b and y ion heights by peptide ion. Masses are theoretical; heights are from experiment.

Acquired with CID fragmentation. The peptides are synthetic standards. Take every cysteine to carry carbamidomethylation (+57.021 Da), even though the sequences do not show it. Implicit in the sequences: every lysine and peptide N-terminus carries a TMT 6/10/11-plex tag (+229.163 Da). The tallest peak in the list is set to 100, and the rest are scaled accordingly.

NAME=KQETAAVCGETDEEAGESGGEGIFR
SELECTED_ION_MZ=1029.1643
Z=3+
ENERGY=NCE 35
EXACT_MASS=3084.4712
322.19 3 (y2)
358.25 1 (b2++)
422.77 12 (b3++)
435.27 1 (y3)
473.29 16 (b4++)
492.29 15 (y4)
508.81 28 (b5++)
544.33 65 (b6++)
587.43 5 (b1)
593.86 51 (b7++)
604.78 1 (y12++)
621.34 4 (y5)
673.88 26 (b8++)
678.36 8 (y6)
702.39 14 (b9++)
715.49 4 (b2)
735.38 19 (y7)
766.91 48 (b10++)
817.43 23 (b11++)
822.41 43 (y8)
841.86 2 (y16++)
844.53 7 (b3)
870.37 1 (y17++)
874.95 100 (b12++)
939.47 35 (b13++)
945.58 5 (b4)
950.39 5 (y18++)
951.45 14 (y9)
999.92 7 (y19++)
1003.99 67 (b14++)
1008.47 61 (y10)
1016.61 7 (b5)
1039.51 16 (b15++)
1068.02 16 (b16++)
1070.96 2 (y21++)
1079.51 37 (y11)
1087.65 18 (b6)
1132.54 18 (b17++)
1176.06 14 (b18++)
1186.72 27 (b7)
1204.57 8 (b19++)
1208.55 20 (y12)
1233.08 6 (b20++)
1250.03 1 (y24++)
1297.60 20 (b21++)
1326.11 5 (b22++)
1337.60 21 (y13)
1346.75 6 (b8)
1382.65 13 (b23++)
1403.77 2 (b9)
1452.62 13 (y14)
1456.19 15 (b24++)
1532.81 6 (b10)
1553.67 14 (y15)
1633.86 2 (b11)
1682.71 3 (y16)
1739.74 10 (y17)
1748.89 1 (b12)
1899.77 7 (y18)
1998.83 2 (y19)

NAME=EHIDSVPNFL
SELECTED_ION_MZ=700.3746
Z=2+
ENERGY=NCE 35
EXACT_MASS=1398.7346
359.21 13 (b1)
406.21 1 (b5++)
455.75 1 (b6++)
490.27 66 (y4)
496.27 1 (b2)
504.27 2 (b7++)
521.27 1 (y9++)
561.29 10 (b8++)
589.33 2 (y5)
609.36 3 (b3)
634.83 62 (b9++)
724.38 5 (b4)
811.41 4 (b5)
910.48 100 (b6)

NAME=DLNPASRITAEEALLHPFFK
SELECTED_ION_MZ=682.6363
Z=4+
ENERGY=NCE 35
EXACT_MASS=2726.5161
345.20 5 (b1)
376.28 9 (y1)
377.57 2 (y7+++)
384.24 11 (y4++)
444.26 13 (y9+++)
452.77 4 (y5++)
458.28 1 (b2)
492.28 3 (b7++)
523.34 20 (y2)
572.32 4 (b3)
599.34 3 (b9++)
601.37 4 (y8++)
634.37 2 (y14+++)
634.86 3 (b10++)
654.36 28 (b16+++)
663.38 8 (y15+++)
665.89 3 (y9++)
669.38 14 (b4)
670.41 13 (y3)
699.38 4 (b11++)
730.41 2 (y10++)
735.73 3 (b18+++)
757.42 2 (y18+++)
763.90 21 (b12++)
765.93 5 (y11++)
767.47 89 (y4)
784.76 3 (b19+++)
795.12 3 (y19+++)
799.42 55 (b13++)
816.45 2 (y12++)
827.45 2 (b6)
855.96 100 (b14++)
873.00 1 (y13++)
904.52 4 (y5)
912.51 96 (b15++)
981.04 12 (b16++)

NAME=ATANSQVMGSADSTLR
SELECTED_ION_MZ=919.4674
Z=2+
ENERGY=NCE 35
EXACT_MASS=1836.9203
301.21 12 (b1)
389.25 2 (y3)
402.26 17 (b2)
473.29 17 (b3)
476.28 95 (y4)
587.34 24 (b4)
591.31 8 (y5)
662.35 7 (y6)
674.37 15 (b5)
749.38 7 (y7)
802.43 51 (b6)
806.40 39 (y8)
901.49 100 (b7)
937.44 42 (y9)
1032.53 36 (b8)
1036.51 25 (y10)
1089.56 12 (b9)
1164.57 10 (y11)
1176.59 12 (b10)
1247.63 5 (b11)
1251.60 24 (y12)
1362.65 83 (b12)
1365.64 22 (y13)
1436.68 17 (y14)
1449.68 3 (b13)
1537.73 27 (y15)
1550.73 3 (b14)
1663.82 8 (b15)

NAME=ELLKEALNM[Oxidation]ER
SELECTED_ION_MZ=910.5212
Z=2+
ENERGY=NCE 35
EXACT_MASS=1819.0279
685.43 1 (b8++)
731.42 1 (y10++)
749.36 1 (y6)
878.40 100 (y7)
1071.68 2 (b5)